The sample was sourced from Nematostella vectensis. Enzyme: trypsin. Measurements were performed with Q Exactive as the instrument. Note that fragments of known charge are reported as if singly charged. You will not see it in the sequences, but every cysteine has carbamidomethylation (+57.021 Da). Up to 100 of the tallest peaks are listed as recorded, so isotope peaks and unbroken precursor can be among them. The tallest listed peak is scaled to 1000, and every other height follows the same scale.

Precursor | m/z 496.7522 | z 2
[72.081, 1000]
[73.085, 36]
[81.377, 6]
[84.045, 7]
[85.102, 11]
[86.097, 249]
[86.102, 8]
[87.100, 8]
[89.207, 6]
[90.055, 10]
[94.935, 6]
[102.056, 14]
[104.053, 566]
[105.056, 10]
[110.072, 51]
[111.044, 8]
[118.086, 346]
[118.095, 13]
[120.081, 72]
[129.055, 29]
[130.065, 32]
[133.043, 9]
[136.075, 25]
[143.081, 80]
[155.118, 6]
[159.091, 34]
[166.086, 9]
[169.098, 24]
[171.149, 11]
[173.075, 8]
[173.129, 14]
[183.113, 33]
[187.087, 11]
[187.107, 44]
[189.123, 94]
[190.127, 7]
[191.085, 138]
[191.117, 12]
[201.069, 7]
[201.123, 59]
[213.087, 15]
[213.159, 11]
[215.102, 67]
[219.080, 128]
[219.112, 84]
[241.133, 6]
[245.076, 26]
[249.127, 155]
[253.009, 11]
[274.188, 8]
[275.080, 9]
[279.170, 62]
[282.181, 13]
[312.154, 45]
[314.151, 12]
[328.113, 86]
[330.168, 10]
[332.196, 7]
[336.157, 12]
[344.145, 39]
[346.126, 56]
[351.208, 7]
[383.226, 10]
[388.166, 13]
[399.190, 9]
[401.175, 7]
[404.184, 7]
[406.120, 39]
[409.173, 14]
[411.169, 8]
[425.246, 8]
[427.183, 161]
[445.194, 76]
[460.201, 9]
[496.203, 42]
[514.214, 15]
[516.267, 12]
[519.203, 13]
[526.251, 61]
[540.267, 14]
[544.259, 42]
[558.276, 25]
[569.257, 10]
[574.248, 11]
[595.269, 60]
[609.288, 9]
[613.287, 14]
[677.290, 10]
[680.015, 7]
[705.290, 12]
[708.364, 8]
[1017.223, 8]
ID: VDETVLSMV
Chance of being right: 99%
Other contenders: -
Mods: none
Elemental formula: C42H73N9O16S
Mass error: +0.3 ppm
Source protein: Lethal giant larvae homologue 2 domain-containing protein (NEMVEDRAFT_v1g85009, A7RKR7)
Location: 701-709
Organism: Nematostella vectensis
Observed mass: 991.490 Da
Order not shown by the fragments: V1-D2
Identified fragments:
imm(V)	72.081
imm(V) 13C	73.085
imm(E-18)	84.045
imm(L/I)	86.097
imm(L/I) 13C	87.100
imm(E)	102.056
imm(M)	104.053
imm(M) 13C	105.056
y1	118.086
internal-TV-28	173.129
internal-TV-18	183.113
a2	187.107
internal-SM-28	191.085
internal-SM-18	201.069
internal-TV	201.123
internal-VL	213.159
b2	215.102
internal-SM	219.080
internal-DE	245.076
y2	249.127
internal-ETV-18	312.154
internal-DET-18	328.113
internal-ETV	330.168
y3	336.157
b3	344.145
internal-DET	346.126
b4-18	427.183
b4	445.194
a5	516.267
b5-18	526.251
b5	544.259